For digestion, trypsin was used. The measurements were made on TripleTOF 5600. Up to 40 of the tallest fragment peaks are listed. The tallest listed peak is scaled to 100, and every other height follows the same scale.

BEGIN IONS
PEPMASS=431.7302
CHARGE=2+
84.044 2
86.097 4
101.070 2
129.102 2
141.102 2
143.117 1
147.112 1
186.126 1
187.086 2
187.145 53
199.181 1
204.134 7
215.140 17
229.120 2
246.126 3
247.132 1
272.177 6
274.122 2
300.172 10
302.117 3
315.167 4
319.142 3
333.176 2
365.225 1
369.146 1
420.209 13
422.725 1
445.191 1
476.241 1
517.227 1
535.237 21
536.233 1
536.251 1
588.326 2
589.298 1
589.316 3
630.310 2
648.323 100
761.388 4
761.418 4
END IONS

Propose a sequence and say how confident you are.
- TLLDSEGK [99%]

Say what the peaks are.
m/z 84.044: E-H2O immonium
m/z 86.097: L/I immonium
m/z 129.102: y1-H2O
m/z 147.112: y1
m/z 187.145: a2
m/z 204.134: y2
m/z 215.140: b2
m/z 229.120: internal LD
m/z 315.167: y3-H2O
m/z 333.176: y3
m/z 420.209: y4
m/z 422.725: prec-H2O++
m/z 445.191: internal LDSE
m/z 517.227: y5-H2O
m/z 535.237: y5
m/z 630.310: y6-H2O
m/z 648.323: y6
m/z 761.418: y7

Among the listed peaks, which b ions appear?
b2.

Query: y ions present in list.
y1, y2, y3, y4, y5, y6 and y7.